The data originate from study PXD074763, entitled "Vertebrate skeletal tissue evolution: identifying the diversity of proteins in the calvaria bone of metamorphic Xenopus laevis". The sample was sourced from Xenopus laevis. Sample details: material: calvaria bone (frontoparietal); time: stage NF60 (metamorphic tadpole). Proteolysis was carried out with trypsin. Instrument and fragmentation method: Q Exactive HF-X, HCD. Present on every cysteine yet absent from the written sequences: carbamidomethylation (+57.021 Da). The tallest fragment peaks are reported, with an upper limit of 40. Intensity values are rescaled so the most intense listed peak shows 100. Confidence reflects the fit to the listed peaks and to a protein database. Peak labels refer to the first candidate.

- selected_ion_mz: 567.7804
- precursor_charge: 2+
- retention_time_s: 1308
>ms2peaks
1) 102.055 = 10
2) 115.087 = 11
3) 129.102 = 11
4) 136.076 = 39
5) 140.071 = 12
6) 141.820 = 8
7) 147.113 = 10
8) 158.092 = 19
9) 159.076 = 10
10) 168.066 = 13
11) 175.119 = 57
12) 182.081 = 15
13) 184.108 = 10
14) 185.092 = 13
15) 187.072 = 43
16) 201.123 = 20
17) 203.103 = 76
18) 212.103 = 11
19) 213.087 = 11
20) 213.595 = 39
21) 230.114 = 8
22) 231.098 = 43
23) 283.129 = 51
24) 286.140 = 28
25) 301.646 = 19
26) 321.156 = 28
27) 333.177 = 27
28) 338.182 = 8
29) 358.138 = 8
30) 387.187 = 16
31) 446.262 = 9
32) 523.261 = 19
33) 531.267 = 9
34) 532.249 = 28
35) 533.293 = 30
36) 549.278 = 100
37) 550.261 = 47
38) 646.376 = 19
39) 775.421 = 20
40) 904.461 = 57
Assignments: y1 +K = 147.113, y3 +GE = 333.177, y4 +L = 446.262, y5 +S = 533.293, y6 +I = 646.376, y7 +E = 775.421, y8 +E = 904.461, b2 +TE = 231.098, y1-18 = 129.102, b2-18 = 213.087, a2 = 203.103, internal-SLGE = 387.187, E immonium = 102.055
Shortlist:
* TEEEISLGEK (high, 99%)
Chemical formula: C47H79N11O21
Calculated mass: 1133.5452 Da
Mass error: +0.9 ppm
Cleavages seen: 7 of 9
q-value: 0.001
Protein match: Fibrinogen like 2 L homeolog precursor (fgl2.L, Q5U565)
Location: 20-29
Termini: one end was not made by the enzyme